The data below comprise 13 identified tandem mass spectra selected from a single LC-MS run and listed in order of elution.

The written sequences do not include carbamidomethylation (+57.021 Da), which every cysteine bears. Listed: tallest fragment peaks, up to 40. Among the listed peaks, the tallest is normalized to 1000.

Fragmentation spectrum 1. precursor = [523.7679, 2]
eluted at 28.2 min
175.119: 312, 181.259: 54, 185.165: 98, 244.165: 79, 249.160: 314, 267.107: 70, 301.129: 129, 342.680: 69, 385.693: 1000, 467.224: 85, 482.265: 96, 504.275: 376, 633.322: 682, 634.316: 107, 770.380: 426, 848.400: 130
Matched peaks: {"175.119": "y1", "504.275": "y4", "633.322": "y5", "770.380": "y6", "385.693": "y6++", "467.224": "y7++", "249.160": "a2", "267.107": "int. HE", "301.129": "int. YH"}
Suggested sequence: LYHEETVR 99%
Chemical formula: C46H71N13O15; Calculated mass: 1045.5193 Da; Error: +1.9 ppm; Bond coverage: 5 of 7

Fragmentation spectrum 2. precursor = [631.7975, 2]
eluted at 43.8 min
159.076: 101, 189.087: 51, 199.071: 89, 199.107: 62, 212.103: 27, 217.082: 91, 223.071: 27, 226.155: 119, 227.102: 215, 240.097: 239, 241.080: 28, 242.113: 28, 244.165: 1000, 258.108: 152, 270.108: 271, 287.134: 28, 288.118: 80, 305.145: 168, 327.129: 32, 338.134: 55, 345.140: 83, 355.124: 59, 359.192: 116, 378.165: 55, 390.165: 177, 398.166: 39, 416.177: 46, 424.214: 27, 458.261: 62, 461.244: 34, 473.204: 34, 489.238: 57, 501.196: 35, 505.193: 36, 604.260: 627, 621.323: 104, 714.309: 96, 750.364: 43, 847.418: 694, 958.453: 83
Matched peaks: {"244.165": "y2", "359.192": "y3", "458.261": "y4", "621.323": "y5", "750.364": "y6", "847.418": "y7", "424.214": "y7++", "159.076": "b2", "288.118": "b3", "416.177": "b4", "226.155": "y2-H2O", "958.453": "y8-NH3", "270.108": "b3-H2O", "398.166": "b4-H2O", "189.087": "int. SE-CO", "199.071": "int. SE-H2O", "199.107": "int. PE-CO", "217.082": "int. SE", "227.102": "int. PE", "240.097": "int. EQ-H2O", "258.108": "int. EQ", "327.129": "int. SEQ-H2O", "345.140": "int. SEQ", "378.165": "int. YVD", "390.165": "int. PEY", "604.260": "int. PEYVD"}
Suggested sequence: ASEQPEYVDPK 99%
Chemical formula: C55H83N13O21; Calculated mass: 1261.5826 Da; Error: -1.7 ppm; Bond coverage: 8 of 10

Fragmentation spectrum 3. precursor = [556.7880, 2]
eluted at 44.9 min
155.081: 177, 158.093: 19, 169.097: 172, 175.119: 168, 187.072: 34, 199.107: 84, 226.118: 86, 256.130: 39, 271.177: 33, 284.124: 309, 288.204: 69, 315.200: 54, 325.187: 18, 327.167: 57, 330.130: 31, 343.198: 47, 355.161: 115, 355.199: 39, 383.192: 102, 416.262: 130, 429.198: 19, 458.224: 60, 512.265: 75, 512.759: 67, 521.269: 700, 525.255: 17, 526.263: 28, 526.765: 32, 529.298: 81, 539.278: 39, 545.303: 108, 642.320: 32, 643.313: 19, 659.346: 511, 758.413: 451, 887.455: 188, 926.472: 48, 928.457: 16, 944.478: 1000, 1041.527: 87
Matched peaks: {"175.119": "y1", "288.204": "y2", "416.262": "y3", "545.303": "y4", "659.346": "y5", "758.413": "y6", "887.455": "y7", "944.478": "y8", "1041.527": "y9", "521.269": "y9++", "169.097": "b2", "226.118": "b3", "355.161": "b4", "158.093": "y1-NH3", "271.177": "y2-NH3", "642.320": "y5-NH3", "926.472": "y8-H2O", "512.265": "y9-H2O++", "512.759": "y9-NH3++", "327.167": "a4", "155.081": "int. PG", "187.072": "int. GE", "284.124": "int. PGE", "383.192": "int. PGEV"}
Suggested sequence: APGEVNEQLR 99%
Chemical formula: C46H77N15O17; Calculated mass: 1111.5622 Da; Error: -0.7 ppm; Bond coverage: 9 of 9

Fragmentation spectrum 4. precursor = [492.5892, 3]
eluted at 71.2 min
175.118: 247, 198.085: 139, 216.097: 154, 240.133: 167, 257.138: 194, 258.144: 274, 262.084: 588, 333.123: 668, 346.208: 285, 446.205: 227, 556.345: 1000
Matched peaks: {"346.208": "y3", "556.345": "y5", "262.084": "b2", "333.123": "b3", "446.205": "b4", "258.144": "y2-NH3", "198.085": "b2-CH4SO", "216.097": "int. SQ"}
Suggested sequence: M[+15.9949]NALSQASTPLAQK 90%
Chemical formula: C61H106N18O22S; Calculated mass: 1474.7450 Da; Error: +0.5 ppm; Bond coverage: 5 of 13

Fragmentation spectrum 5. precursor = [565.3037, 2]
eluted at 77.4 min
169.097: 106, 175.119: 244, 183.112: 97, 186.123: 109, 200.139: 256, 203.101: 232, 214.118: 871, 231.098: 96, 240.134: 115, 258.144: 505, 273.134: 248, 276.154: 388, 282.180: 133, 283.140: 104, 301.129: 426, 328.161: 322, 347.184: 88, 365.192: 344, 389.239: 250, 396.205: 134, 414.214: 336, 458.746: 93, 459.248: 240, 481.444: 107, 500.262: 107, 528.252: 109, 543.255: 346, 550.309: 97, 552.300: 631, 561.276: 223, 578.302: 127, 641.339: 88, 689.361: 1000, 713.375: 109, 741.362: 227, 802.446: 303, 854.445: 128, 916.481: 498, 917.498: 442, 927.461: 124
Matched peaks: {"276.154": "y2", "389.239": "y3", "552.300": "y4", "689.361": "y5", "802.446": "y6", "916.481": "y7", "458.746": "y7++", "214.118": "b3", "328.161": "b4", "578.302": "b6", "741.362": "b7", "854.445": "b8", "258.144": "y2-H2O", "561.276": "b6-NH3", "186.123": "a3", "550.309": "a6", "713.375": "a7", "273.134": "int. HY-CO", "301.129": "int. HY", "365.192": "int. NIH", "414.214": "int. IHY", "528.252": "int. NIHY", "543.255": "int. HYLE"}
Suggested sequence: GGVNIHYLEK 99%
Chemical formula: C51H80N14O15; Calculated mass: 1128.5928 Da; Error: +0.1 ppm; Bond coverage: 6 of 9

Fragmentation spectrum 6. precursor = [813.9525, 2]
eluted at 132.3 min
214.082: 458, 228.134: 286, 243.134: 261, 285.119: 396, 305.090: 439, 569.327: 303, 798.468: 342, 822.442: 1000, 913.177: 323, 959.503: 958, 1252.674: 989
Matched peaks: {"822.442": "y7", "959.503": "y8", "243.134": "b2", "569.327": "b5", "228.134": "int. IN"}
Suggested sequence: EIINVVHGTFTQLR 90%
Chemical formula: C73H119N21O21; Calculated mass: 1625.8889 Da; Error: +0.9 ppm; Bond coverage: 4 of 13

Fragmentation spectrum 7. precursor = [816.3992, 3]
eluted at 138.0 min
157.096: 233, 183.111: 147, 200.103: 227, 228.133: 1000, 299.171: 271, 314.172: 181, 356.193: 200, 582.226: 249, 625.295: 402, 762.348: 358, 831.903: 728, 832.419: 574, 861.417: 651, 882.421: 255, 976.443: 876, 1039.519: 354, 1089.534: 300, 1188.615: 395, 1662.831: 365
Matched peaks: {"625.295": "y5", "762.348": "y6", "861.417": "y7", "976.443": "y8", "1089.534": "y9", "1188.615": "y10", "1662.831": "y14", "831.903": "y14++", "157.096": "b2", "228.133": "b3", "299.171": "b4", "882.421": "b11", "200.103": "int. AAG"}
Suggested sequence: GVAAAGAEGTPTEFVIDVHGETYR 90%
Chemical formula: C107H163N29O37; Calculated mass: 2446.1765 Da; Error: -0.3 ppm; Bond coverage: 11 of 23

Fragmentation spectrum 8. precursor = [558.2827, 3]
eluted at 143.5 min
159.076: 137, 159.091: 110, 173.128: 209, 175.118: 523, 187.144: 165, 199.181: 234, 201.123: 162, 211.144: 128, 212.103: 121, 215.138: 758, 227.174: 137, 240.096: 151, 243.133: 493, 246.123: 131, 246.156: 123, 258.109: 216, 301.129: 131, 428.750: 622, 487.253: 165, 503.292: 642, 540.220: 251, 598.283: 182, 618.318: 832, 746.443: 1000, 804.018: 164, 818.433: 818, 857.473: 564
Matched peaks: {"175.118": "y1", "503.292": "y4", "618.318": "y5", "818.433": "y7", "258.109": "b2", "240.096": "b2-H2O", "540.220": "b4-H2O", "159.091": "imm(W)"}
Suggested sequence: QEWNPSISLDLNTR 90%
Chemical formula: C72H113N21O25; Calculated mass: 1671.8216 Da; Error: +2.8 ppm; Bond coverage: 5 of 13

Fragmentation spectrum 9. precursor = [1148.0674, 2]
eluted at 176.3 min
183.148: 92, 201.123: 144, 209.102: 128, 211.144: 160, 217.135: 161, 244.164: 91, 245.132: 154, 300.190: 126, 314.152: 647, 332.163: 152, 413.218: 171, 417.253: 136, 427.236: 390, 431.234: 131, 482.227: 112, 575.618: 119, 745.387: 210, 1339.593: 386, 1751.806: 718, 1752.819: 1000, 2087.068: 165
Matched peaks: {"244.164": "y2", "745.387": "y9", "1339.593": "y15", "1751.806": "y19", "245.132": "b2", "332.163": "b3", "314.152": "b3-H2O", "427.236": "b4-H2O", "217.135": "a2", "183.148": "int. PL-CO", "201.123": "int. LS", "211.144": "int. PL", "300.190": "int. SIV", "413.218": "int. PLMA", "1752.819": "y19 M+1"}
Suggested sequence: MLSIVPLMAGGGMYETGAGGSAPK 90%
Chemical formula: C99H163N25O31S3; Calculated mass: 2294.1109 Da; Error: +4.1 ppm; Bond coverage: 6 of 23

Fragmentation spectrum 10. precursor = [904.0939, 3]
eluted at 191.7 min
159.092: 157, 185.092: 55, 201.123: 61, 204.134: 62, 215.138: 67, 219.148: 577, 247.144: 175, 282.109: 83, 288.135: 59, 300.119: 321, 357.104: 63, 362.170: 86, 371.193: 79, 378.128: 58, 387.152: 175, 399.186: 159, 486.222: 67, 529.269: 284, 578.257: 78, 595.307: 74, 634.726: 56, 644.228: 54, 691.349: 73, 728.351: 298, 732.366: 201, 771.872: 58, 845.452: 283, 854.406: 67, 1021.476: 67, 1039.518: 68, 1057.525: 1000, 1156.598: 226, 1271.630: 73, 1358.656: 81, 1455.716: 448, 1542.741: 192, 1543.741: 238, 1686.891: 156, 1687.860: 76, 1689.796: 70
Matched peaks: {"204.134": "y2", "595.307": "y5", "732.366": "y6", "845.452": "y7", "1057.525": "y9", "529.269": "y9++", "1156.598": "y10", "1271.630": "y11", "1358.656": "y12", "1455.716": "y13", "728.351": "y13++", "1542.741": "y14", "771.872": "y14++", "1689.796": "y15", "247.144": "b2", "362.170": "b3", "1039.518": "y9-H2O", "219.148": "a2", "185.092": "int. SP", "215.138": "int. TL", "282.109": "int. PSD-H2O", "288.135": "int. WT", "300.119": "int. PSD", "378.128": "int. FDD", "387.152": "int. SPSD", "399.186": "int. PSDV", "578.257": "int. PDLHD", "159.092": "imm(W)", "1543.741": "y14 M+1"}
Suggested sequence: VFDDGSWTLFSPSDVPDLHDLYGK 99%
Chemical formula: C125H176N28O40; Calculated mass: 2709.2599 Da; Error: +0.0 ppm; Bond coverage: 13 of 23

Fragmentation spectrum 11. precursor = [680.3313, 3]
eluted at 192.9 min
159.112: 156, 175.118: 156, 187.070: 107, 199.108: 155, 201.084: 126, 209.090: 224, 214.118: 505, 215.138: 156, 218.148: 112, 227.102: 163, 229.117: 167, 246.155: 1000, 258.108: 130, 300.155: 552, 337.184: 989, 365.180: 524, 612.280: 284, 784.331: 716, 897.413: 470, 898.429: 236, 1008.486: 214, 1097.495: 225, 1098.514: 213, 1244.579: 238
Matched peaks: {"175.118": "y1", "246.155": "y2", "612.280": "y6", "784.331": "y8", "897.413": "y9", "1097.495": "y11", "227.102": "b2", "898.429": "y18-NH3++", "209.090": "b2-H2O", "365.180": "b4-H2O", "199.108": "a2", "187.070": "int. DA", "229.117": "int. LD", "300.155": "int. LDA"}
Suggested sequence: EPGVLDALFAELGDGHGDAR 90%
Chemical formula: C88H135N25O31; Calculated mass: 2037.9756 Da; Error: -1.7 ppm; Bond coverage: 7 of 19

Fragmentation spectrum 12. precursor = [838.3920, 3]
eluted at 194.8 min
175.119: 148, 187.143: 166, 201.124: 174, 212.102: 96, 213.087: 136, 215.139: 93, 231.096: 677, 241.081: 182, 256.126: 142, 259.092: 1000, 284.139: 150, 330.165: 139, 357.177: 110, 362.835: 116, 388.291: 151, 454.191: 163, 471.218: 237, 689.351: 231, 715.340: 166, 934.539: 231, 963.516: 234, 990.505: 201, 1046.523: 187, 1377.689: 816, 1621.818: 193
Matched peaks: {"388.291": "y3", "963.516": "y8", "1377.689": "y11", "689.351": "y11++", "1621.818": "y13", "1046.523": "y18++", "259.092": "b2", "241.081": "b2-H2O", "231.096": "a2", "212.102": "int. NP", "284.139": "int. PW", "330.165": "int. SEI", "357.177": "int. PGTT", "471.218": "int. PGTTN"}
Suggested sequence: EEYPGTTNPFPWMSEIMDLKK 90%
Chemical formula: C114H169N25O35S2; Calculated mass: 2512.1654 Da; Error: -4.5 ppm; Bond coverage: 6 of 20

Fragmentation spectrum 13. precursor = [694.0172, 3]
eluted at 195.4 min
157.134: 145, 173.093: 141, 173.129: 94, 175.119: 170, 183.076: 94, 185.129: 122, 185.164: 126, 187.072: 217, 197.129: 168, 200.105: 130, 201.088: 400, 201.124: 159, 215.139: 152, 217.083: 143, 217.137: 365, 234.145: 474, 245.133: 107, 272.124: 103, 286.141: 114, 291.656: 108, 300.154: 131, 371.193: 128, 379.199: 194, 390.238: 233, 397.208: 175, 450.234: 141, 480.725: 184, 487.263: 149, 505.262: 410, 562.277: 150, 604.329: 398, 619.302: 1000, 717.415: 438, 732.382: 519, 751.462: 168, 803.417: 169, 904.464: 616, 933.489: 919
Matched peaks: {"234.145": "y2", "390.238": "y4", "505.262": "y5", "604.329": "y6", "717.415": "y7", "933.489": "y9", "201.088": "b2", "183.076": "b2-H2O", "397.208": "b4-H2O", "173.093": "a2", "272.124": "int. VDG", "371.193": "int. VDGV"}
Suggested sequence: EALTAQFGETVSELVDGVSK 90%
Chemical formula: C90H146N22O34; Calculated mass: 2079.0372 Da; Error: -3.6 ppm; Bond coverage: 7 of 19

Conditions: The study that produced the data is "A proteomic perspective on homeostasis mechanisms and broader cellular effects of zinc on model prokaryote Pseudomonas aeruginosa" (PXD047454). The sample comes from Pseudomonas aeruginosa PAO1. Experimental condition: material: cells; medium: M9 minimal medium; time: 16 h (mid-log phase). The protein sample was treated with trypsin for digestion. The instrument in this experiment was Q Exactive.